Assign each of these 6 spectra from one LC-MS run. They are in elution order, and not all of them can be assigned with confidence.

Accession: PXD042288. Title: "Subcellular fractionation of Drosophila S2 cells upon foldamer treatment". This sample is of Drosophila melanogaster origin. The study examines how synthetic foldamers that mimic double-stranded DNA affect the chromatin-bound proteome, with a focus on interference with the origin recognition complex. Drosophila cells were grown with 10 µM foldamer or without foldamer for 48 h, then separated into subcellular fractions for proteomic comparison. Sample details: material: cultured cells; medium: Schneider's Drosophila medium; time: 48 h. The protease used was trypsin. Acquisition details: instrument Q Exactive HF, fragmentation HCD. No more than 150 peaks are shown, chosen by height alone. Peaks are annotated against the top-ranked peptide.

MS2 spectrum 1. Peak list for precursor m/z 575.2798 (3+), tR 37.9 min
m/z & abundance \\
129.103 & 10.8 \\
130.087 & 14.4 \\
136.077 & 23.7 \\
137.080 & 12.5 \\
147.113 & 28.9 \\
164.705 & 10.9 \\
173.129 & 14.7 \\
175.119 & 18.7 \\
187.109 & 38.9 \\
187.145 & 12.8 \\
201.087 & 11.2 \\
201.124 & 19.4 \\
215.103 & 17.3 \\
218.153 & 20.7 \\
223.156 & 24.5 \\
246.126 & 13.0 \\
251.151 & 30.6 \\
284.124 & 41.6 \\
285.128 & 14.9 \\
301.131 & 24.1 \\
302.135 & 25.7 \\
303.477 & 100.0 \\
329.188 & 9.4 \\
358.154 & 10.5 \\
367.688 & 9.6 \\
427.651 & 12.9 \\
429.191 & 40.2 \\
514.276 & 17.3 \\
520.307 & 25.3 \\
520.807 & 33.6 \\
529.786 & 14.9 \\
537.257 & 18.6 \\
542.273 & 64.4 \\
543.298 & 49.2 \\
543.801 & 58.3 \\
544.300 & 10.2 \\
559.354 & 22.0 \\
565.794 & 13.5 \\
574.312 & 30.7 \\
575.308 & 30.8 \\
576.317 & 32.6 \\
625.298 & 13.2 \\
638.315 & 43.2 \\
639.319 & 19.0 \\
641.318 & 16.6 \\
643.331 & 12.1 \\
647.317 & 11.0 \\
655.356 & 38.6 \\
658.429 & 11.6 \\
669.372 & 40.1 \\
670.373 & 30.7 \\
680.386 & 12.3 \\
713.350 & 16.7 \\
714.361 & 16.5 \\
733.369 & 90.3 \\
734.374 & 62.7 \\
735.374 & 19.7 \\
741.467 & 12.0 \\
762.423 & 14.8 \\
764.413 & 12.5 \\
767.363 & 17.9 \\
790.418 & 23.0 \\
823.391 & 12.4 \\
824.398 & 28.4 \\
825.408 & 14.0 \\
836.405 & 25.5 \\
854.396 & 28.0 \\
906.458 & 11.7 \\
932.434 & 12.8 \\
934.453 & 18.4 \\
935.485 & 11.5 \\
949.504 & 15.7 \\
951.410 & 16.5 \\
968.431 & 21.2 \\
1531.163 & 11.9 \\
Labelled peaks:
147.113	y(1) +K
218.153	y(2) +A
537.257	y(4) +W(kyn)E
638.315	y(5) +T
767.363	y(6) +E
854.396	y(7) +S
968.431	y(8) +N
301.131	b(2) +YH
358.154	b(3) +G
429.191	b(4) +A
542.273	b(5) +I
655.356	b(6) +L
129.103	y(1)-H2O
130.087	y(1)-NH3
201.124	y(2)-NH3
329.188	y(3)-H2O
951.410	y(8)-NH3
514.276	a(5)
136.077	immonium Y
639.319	y(5) iso1
Hits:
1. YHGAILTNSETW(kyn)EAK, probability 85%
Precursor error: -2.2 ppm
Neutral mass: 1722.818 Da

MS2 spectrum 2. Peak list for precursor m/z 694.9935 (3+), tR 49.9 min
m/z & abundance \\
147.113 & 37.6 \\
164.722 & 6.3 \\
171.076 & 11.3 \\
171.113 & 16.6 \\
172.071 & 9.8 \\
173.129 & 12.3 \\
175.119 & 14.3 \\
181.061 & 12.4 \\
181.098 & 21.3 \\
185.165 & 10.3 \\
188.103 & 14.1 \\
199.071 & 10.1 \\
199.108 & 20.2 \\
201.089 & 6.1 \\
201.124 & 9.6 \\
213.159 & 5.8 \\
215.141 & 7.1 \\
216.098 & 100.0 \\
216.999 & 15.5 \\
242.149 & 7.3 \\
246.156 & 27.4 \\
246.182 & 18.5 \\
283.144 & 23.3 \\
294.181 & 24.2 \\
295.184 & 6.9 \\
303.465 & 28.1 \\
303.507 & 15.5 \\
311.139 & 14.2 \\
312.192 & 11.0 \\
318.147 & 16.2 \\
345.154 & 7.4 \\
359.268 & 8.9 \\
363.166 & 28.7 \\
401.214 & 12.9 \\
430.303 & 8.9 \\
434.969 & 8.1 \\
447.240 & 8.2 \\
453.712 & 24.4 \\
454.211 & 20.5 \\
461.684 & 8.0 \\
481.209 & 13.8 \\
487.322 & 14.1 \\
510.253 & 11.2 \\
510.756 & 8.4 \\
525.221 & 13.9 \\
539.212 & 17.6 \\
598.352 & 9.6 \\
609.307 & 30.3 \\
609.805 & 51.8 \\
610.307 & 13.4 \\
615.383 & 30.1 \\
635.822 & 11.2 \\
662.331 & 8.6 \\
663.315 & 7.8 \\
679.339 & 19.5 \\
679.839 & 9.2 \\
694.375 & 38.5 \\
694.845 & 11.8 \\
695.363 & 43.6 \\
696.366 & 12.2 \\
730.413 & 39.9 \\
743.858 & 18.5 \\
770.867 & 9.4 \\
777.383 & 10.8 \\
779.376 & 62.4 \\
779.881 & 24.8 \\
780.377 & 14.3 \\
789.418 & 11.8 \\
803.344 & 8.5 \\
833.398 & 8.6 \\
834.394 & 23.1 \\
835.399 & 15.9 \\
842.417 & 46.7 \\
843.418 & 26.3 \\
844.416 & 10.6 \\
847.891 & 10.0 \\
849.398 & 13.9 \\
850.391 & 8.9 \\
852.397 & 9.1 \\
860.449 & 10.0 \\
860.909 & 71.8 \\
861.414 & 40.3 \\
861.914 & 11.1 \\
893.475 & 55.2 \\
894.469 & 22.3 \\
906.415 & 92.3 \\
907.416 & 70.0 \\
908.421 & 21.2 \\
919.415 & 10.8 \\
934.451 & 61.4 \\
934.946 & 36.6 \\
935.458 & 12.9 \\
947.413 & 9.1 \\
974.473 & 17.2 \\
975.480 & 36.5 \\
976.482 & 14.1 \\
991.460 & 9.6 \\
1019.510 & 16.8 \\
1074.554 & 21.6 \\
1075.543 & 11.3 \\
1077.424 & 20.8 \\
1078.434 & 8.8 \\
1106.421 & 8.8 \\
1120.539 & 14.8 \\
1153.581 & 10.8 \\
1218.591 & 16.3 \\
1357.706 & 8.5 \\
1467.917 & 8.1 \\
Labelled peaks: none
Hits: not identified
Neutral mass: 2081.959 Da

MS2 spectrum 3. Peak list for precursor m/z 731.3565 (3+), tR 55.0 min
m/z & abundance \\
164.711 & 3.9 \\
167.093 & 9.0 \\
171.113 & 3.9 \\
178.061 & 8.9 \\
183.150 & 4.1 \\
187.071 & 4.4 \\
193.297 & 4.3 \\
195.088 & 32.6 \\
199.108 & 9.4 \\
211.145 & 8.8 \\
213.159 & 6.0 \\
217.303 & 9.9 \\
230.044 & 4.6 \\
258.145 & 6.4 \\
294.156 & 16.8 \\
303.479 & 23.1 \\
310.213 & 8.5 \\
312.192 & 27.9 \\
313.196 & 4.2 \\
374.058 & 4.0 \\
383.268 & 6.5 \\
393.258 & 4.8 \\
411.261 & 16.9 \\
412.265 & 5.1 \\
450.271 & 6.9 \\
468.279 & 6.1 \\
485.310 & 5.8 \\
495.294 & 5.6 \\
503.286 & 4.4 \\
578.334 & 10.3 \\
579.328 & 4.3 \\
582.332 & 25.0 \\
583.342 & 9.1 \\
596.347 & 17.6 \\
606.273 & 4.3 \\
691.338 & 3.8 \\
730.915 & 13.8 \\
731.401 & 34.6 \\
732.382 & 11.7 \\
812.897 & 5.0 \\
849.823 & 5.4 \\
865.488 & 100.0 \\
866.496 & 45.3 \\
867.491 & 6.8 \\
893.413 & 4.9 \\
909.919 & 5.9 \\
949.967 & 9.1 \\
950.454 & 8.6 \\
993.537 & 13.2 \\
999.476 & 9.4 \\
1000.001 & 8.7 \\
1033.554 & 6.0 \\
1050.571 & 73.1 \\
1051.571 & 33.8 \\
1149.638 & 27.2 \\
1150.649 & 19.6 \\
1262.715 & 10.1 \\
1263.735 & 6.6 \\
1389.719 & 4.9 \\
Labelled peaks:
503.286	y(4)
1389.719	y(12)
893.413	y(16) 2+
949.967	y(17) 2+ +I
999.476	y(18) 2+ +V
195.088	b(2) +GH
294.156	b(3) +V
909.919	b(17) 2+
258.145	y(2)-NH3
950.454	b(18)-H2O 2+
167.093	a(2)
Hits:
1. GHVIDGVSEFPLVVSDEVQK plus a calcium ion in place of two protons (+37.947 Da), site not determined, probability 40%
Neutral mass: 2191.048 Da

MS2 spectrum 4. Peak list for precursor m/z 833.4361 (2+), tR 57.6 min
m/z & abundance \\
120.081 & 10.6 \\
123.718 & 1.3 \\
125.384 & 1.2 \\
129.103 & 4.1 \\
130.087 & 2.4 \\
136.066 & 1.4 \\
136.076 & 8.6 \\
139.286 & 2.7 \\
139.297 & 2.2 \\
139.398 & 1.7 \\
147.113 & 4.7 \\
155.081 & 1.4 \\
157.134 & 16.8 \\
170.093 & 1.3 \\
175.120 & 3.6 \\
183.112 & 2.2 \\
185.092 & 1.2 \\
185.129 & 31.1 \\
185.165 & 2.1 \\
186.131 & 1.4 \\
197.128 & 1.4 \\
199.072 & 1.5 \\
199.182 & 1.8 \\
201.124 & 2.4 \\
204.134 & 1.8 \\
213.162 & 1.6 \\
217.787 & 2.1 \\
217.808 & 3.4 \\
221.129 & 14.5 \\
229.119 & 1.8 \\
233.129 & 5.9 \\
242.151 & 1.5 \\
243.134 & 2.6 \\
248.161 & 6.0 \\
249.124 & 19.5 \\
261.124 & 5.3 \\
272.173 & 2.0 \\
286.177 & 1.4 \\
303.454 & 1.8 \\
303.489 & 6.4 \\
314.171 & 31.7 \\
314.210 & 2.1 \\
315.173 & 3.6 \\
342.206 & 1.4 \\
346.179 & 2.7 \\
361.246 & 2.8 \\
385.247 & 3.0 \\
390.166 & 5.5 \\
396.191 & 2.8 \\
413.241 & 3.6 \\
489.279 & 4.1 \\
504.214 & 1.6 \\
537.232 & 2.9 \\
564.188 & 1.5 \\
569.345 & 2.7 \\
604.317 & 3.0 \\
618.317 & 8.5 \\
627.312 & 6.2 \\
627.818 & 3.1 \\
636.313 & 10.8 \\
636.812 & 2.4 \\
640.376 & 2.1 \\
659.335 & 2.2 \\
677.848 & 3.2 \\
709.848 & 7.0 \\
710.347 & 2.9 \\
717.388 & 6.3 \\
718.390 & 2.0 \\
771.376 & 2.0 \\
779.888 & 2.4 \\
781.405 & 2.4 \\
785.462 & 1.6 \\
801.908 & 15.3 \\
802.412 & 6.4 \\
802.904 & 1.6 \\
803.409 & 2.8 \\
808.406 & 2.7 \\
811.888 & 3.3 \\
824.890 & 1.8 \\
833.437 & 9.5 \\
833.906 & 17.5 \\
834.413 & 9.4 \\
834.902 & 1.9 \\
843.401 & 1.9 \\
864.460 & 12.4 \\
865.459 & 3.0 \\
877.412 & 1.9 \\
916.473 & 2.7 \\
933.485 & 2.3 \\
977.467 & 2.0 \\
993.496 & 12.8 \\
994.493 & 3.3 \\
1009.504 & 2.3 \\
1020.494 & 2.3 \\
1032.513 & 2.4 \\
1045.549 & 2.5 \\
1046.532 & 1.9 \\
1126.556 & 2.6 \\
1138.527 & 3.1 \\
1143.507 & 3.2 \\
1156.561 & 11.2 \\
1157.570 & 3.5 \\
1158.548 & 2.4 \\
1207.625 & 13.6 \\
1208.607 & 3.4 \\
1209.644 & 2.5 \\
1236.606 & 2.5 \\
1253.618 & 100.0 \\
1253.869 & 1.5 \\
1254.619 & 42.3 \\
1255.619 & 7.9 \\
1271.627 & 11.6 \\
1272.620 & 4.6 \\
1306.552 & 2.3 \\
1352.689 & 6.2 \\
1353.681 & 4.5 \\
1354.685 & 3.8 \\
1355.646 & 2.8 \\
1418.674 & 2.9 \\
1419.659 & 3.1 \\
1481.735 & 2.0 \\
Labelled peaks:
175.120	y(1) +R
489.279	y(4) +VNT
618.317	y(5) +E
717.388	y(6) +V
864.460	y(7) +F
993.496	y(8) +E
1156.561	y(9) +Y
1253.618	y(10) +P
627.312	y(10) 2+
1352.689	y(11) +V
1481.735	y(12) +E
185.129	b(2) +AL
314.171	b(3) +E
413.241	b(4) +V
1236.606	y(10)-NH3
157.134	a(2)
286.177	a(3)
385.247	a(4)
197.128	int VP
201.124	int EV-CO
229.119	int EV
233.129	int PY-CO
243.134	int LE
261.124	int PY
390.166	int PYE
537.232	int PYEF
120.081	immonium F
136.076	immonium Y
186.131	b(2) iso1
315.173	b(3) iso1
627.818	y(10) 2+ iso1
718.390	y(6) iso1
865.459	y(7) iso1
994.493	y(8) iso1
1157.570	y(9) iso1
1254.619	y(10) iso1
1255.619	y(10) iso2
1353.681	y(11) iso1
1354.685	y(11) iso2
Hits:
1. ALEVPYEFVEVNTR, probability 90%
Precursor error: +10.0 ppm
Neutral mass: 1664.858 Da
Termini: one end was not made by the enzyme

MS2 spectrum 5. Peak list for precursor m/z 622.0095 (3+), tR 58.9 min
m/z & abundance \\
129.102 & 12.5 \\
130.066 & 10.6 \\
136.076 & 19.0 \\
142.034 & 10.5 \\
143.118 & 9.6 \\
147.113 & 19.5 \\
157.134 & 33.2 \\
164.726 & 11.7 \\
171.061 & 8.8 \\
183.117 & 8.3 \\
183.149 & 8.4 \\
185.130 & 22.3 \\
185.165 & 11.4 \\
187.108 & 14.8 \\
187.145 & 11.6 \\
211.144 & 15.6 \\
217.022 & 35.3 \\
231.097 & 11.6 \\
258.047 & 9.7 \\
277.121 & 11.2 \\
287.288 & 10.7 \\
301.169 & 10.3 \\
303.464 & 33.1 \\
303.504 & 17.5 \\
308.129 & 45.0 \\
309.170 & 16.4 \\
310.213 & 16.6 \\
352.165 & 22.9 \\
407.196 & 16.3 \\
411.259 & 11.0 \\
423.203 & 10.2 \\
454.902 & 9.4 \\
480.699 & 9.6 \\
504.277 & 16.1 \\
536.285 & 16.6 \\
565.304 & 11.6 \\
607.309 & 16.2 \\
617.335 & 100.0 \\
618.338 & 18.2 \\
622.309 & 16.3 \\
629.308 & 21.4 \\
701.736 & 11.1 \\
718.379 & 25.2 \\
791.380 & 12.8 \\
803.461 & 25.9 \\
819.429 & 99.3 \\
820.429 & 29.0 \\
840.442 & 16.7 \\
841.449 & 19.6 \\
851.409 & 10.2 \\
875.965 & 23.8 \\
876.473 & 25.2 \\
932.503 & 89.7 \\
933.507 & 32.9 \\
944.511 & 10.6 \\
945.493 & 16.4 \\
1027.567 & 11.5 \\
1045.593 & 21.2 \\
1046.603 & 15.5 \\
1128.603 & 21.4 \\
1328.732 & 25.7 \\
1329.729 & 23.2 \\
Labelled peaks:
147.113	y(1) +K
308.129	y(2) +C[+58.0055]
407.196	y(3) +V
617.335	y(5) +PL
309.170	y(5) 2+
718.379	y(6) +T
1328.732	y(11)
840.442	y(14) 2+ +VDH
875.965	y(15) 2+ +A
185.130	b(2) +LA
536.285	b(5) +VDH
819.429	b(7) +PW
932.503	b(8) +L
1045.593	b(9) +L
129.102	y(1)-H2O
1027.567	b(9)-H2O
157.134	a(2)
183.149	int PL-CO
211.144	int PL
310.213	int PLV
352.165	int VDH
411.259	int TPLV
423.203	int AVDH
618.338	y(5) iso1
820.429	b(7) iso1
876.473	y(15) 2+ iso1
933.507	b(8) iso1
1046.603	b(9) iso1
1329.729	y(11) iso1
Hits:
1. LAVDHPWLLTTPLVC[+58.0055]K, probability 90%
Neutral mass: 1863.007 Da

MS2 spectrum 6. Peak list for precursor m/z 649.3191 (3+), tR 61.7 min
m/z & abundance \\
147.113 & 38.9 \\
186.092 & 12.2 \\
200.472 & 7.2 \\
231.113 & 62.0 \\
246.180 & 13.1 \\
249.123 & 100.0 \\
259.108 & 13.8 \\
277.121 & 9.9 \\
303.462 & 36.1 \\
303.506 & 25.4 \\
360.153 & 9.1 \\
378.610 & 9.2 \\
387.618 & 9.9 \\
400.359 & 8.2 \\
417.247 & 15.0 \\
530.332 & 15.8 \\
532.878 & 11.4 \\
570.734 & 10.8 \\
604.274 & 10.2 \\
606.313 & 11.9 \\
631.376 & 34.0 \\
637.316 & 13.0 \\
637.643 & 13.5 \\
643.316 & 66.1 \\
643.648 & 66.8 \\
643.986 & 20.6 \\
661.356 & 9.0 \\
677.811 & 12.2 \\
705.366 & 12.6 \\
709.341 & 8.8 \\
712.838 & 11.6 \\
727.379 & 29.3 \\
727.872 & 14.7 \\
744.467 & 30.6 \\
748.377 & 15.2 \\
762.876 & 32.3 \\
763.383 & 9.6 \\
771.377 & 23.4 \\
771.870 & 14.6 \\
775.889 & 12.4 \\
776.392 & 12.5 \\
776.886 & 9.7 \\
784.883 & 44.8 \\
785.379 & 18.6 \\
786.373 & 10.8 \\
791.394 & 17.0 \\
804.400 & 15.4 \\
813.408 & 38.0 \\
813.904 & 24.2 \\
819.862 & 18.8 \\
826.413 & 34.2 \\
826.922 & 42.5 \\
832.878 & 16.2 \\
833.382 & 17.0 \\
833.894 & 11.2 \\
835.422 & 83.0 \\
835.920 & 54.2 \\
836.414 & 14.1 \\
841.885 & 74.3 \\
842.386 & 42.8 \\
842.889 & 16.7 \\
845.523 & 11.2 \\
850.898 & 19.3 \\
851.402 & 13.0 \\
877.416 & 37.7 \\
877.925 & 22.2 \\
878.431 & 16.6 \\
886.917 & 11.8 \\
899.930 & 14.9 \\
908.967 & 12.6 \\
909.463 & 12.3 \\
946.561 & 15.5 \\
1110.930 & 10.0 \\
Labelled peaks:
147.113	y(1) +K
246.180	y(2) +V
417.247	y(4) +GN
530.332	y(5) +I
631.376	y(6) +T
744.467	y(7) +L
845.523	y(8) +T
946.561	y(9) +T
727.379	y(13) 2+
784.883	y(14) 2+ +D
835.422	y(15) 2+ +T
908.967	y(16) 2+ +F
277.121	b(2) +EF
661.356	y(12)-H2O 2+
775.889	y(14)-H2O 2+
826.413	y(15)-H2O 2+
826.922	y(15)-NH3 2+
259.108	b(2)-H2O
360.153	b(3)-H2O
249.123	a(2)
643.316	p-H2O 3+
643.648	p-H2O 3+ iso1
643.986	p-H2O 3+ iso2
776.392	y(14)-H2O 2+ iso1
785.379	y(14) 2+ iso1
835.920	y(15) 2+ iso1
909.463	y(16) 2+ iso1
Hits:
1. EFTDNELITTLTIGNVK plus a calcium ion in place of two protons (+37.947 Da), site not determined, probability 90%
Neutral mass: 1944.935 Da